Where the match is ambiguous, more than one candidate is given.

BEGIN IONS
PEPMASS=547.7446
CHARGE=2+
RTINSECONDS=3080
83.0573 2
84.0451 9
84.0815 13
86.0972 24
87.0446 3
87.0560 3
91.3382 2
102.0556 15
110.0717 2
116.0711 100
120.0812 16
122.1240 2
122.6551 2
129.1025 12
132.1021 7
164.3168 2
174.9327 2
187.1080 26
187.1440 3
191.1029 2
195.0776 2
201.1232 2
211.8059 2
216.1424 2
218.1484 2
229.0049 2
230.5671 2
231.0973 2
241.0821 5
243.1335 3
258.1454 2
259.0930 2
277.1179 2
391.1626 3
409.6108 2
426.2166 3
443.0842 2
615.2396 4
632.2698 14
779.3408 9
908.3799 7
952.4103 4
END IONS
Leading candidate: KEMENFEAP
Chance of being right: 99%
Alternatives: n/a
Theoretical neutral mass: 1093.4750 Da
Matched intensity: 69%
Cleavages seen: 5 of 8
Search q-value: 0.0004
From protein: Intraflagellar transport protein 27 homolog (IFT27, Q9BW83)
Taxon: Homo sapiens
Ions assigned: imm E-H2O (84.0451) | imm K-NH3 (84.0815) | imm N (87.0560) | imm E (102.0556) | y1 (116.0711) | imm F (120.0812) | y2 (187.1080) | b2 (258.1454) | internal-FE (277.1179) | internal-ENF (391.1626) | b5-NH3 (615.2396) | b5 (632.2698) | b6 (779.3408) | b7 (908.3799)

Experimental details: organism=Homo sapiens. Recorded for this sample: material: ovarian tumor tissue; clinical group: high-grade serous ovarian carcinoma; extract: MHC class I immunoprecipitated peptides (W6/32). No enzymatic digestion preceded the measurement of these peptides. Recorded on Q Exactive HF.